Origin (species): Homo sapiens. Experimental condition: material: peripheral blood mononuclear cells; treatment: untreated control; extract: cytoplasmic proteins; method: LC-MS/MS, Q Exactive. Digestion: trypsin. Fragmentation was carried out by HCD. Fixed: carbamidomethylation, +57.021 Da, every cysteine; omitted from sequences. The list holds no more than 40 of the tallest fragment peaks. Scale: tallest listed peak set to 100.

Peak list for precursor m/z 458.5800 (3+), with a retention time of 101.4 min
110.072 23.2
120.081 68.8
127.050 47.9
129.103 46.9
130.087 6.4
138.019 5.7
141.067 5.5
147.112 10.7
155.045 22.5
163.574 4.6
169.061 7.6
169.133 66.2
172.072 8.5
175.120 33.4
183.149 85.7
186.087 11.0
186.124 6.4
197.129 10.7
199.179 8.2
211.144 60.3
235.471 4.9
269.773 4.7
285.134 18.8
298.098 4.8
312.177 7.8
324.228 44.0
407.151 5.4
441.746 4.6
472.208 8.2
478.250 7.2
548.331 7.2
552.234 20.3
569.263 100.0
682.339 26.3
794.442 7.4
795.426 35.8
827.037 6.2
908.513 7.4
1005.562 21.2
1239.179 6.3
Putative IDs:
- GNPVPILIPCHR at M+1 [50%]
- GN(deam)PVPILIPCHR [35%]
Deamidation and a 13C precursor both add about 1 Da.
Source protein: Methylated-DNA--protein-cysteine methyltransferase (MGMT, P16455)
Location: 136-147
Protein's organism: Homo sapiens
Neutral mass: 1372.718 Da (M+1 peak)
Ion assignments for the leading candidate: 175.120 y(1) +R | 312.177 y(2) +H | 472.208 y(3) +C | 569.263 y(4) +P | 285.134 y(4)^2 | 682.339 y(5) +I | 795.426 y(6) +L | 908.513 y(7) +I | 1005.562 y(8) +P | 172.072 b(2) +GN | 552.234 y(4)-17 | 155.045 b(2)-17 | 324.228 internal PIL | 110.072 imm. H